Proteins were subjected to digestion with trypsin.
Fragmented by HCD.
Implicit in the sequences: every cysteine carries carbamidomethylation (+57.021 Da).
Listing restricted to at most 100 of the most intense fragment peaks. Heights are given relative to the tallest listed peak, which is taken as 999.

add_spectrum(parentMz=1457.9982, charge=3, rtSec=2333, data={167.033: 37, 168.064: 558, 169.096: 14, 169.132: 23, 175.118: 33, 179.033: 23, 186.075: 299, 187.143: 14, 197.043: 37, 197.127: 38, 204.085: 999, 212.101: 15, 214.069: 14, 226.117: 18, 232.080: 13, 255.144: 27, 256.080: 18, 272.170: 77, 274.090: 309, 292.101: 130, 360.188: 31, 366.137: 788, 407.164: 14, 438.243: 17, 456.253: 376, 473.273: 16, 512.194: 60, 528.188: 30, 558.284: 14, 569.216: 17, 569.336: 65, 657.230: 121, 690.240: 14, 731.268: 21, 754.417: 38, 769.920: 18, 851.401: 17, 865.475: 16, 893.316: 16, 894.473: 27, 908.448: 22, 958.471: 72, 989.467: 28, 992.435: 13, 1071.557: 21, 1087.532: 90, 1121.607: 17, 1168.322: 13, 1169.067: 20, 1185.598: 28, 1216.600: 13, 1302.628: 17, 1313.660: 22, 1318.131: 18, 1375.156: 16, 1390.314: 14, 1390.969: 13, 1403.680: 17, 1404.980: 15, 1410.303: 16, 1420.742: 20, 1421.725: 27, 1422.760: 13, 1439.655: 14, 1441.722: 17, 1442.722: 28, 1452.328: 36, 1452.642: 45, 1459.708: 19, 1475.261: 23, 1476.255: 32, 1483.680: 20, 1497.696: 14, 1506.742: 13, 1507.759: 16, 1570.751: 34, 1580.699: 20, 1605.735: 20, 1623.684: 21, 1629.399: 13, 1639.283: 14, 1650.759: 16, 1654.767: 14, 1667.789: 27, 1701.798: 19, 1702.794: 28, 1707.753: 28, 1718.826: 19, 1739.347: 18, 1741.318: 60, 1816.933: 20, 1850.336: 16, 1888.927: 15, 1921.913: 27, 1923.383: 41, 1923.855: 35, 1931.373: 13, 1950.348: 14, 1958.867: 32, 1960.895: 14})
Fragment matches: {"y1 +R": 175.12, "y2 +P": 272.17, "y4 +PS": 456.25, "y5 +I": 569.34, "y7 +GQ": 754.42, "y9 +GM[Oxidation]": 958.47, "y10 +L": 1071.56, "y11 +N": 1185.60, "y12 +Q": 1313.66, "y13 +Q": 1441.72, "y14 +E": 1570.75, "y15 +M": 1701.80, "y15^2": 851.40, "y17^2 +YL": 989.47, "y19^2 +PV": 1087.53, "y20^2 +Y": 1169.07, "y23^2 +PNS": 1318.13, "y25^2 +GG": 1375.16, "y26^2 +E": 1439.66, "b5": 558.28, "b14": 1623.68, "y2-NH3": 255.14, "y4-H2O": 438.24, "y9-CH4SO": 894.47, "y11-CH4SO": 1121.61, "y17-NH3": 1960.90, "b2-H2O": 197.13, "a2": 187.14, "p-NH3^3": 1452.33, "internal GGP": 212.10, "internal YPV": 360.19, "internal PVYL": 473.27, "y13 iso1": 1442.72, "y15 iso1": 1702.79}
Peptide: TLTQNTQYNDAEDEGGPNSYPVYLMEQQNLGM[Oxidation]GQIPSPR [confident]
Chemical formula: C185H283N51O68S2
Precursor error: +0.7 ppm
Share of listed intensity explained: 23%
Bonds covered: 19 of 38
Order not shown by the fragments: T1-N5, T6-D13, P17-S19, P21-V22, Y23-L24, G31-M32, G33-Q34, P36-S37